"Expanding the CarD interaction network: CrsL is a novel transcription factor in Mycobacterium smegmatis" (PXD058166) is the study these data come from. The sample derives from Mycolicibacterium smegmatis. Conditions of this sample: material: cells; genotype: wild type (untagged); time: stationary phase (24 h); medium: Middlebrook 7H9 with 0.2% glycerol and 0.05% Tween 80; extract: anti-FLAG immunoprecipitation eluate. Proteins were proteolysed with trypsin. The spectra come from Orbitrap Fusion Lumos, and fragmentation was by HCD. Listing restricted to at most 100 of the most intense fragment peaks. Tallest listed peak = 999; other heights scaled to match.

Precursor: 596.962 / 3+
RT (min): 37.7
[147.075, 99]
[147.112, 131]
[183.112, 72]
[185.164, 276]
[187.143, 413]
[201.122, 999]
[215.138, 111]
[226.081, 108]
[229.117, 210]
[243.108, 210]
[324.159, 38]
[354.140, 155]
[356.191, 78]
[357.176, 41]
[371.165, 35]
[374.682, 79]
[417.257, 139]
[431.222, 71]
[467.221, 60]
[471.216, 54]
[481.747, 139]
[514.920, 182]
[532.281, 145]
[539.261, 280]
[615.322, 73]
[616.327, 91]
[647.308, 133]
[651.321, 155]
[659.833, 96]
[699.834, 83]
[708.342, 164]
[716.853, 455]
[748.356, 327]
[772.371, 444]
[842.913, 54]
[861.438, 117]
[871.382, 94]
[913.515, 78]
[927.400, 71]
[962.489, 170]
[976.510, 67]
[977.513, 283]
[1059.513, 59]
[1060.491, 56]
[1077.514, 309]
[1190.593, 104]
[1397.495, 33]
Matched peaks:
417.26 → y3 +KNR
532.28 → y4 +D
647.31 → y5 +D
324.16 → y5++
748.36 → y6 +T
374.68 → y6++
861.44 → y7 +L
431.22 → y7++
962.49 → y8 +T
481.75 → y8++
1077.51 → y9 +D
539.26 → y9++
1190.59 → y10 +I
659.83 → y11++ +Q
716.85 → y12++ +N
229.12 → b2 +DL
357.18 → b3 +Q
471.22 → b4 +N
1059.51 → y9-H2O
1060.49 → y9-NH3
651.32 → y11-NH3++
708.34 → y12-NH3++
772.37 → y13-NH3++
201.12 → a2
187.14 → internal TL-CO
215.14 → internal TL
243.11 → internal QN
356.19 → internal LQN
371.17 → internal QNQ
Call: DLQNQIDTLTDDKNR
Confidence in the match: 99%
Chemical formula: C72H121N23O30 | Monoisotopic mass: 1787.8650 Da | Backbone bonds with an ion: 11 of 14 | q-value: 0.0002 | From protein: Channel-forming protein (MSMEI_3657, I7GC18) | Position in protein: 43-57 | Protein's organism: Mycolicibacterium smegmatis | Neutral mass: 1787.864 Da | Order not fixed by the main ion series: D1-L2, K13-R15